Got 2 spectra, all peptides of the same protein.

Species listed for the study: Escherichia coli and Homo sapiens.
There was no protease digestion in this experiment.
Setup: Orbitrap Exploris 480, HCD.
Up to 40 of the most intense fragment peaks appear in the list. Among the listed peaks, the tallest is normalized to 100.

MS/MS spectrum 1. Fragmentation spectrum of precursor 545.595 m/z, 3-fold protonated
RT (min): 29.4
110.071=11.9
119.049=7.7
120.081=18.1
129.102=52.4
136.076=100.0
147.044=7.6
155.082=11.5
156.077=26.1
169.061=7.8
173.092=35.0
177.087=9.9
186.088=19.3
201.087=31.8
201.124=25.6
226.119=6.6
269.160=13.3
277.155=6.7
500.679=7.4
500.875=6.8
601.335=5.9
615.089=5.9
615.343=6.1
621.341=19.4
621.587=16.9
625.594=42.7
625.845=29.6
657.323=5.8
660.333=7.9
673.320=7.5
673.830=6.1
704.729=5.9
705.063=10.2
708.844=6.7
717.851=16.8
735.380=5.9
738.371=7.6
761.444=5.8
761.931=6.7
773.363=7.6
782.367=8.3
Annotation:
ion	m/z
y5	657.323
y10++	660.333
y11++ +D	717.851
y12++ +E	782.367
b2 +AE	201.087
b11++	708.844
b12++ +E	773.363
a2	173.092
immonium F	120.081
immonium Y	136.076
Peptide call: AEDKENYKKFYEA
Est. probability: 99%
Could also be: none found

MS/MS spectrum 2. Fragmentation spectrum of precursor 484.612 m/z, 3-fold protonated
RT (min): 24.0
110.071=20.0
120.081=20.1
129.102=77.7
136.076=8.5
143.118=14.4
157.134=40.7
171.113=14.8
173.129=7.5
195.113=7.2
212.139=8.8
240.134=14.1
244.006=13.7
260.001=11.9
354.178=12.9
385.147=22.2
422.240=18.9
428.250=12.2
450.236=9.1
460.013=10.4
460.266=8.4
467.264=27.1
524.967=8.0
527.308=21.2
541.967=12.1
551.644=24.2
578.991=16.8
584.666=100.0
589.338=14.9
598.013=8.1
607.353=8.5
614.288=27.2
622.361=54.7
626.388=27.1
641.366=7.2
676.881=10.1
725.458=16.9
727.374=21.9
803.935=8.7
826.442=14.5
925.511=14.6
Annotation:
ion	m/z
y3 +HND	385.147
y5 +TK	614.288
y6 +I	727.374
y7 +V	826.442
y8 +V	925.511
y11++ +EKV	641.366
y12++ +A	676.881
b2 +VA	171.113
b4 +EK	428.250
b6 +VV	626.388
b7 +V	725.458
a2	143.118
immonium H	110.071
Peptide call: VAEKVVVITKHND
Est. probability: 99%
Could also be: none found

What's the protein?
Heat shock protein HSP 90-beta (HSP90AB1, P08238, Homo sapiens).

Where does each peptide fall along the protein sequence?
VAEKVVVITKHND (139-151), AEDKENYKKFYEA (420-432).

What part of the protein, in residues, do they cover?
26 of the 724 residues, or 4%.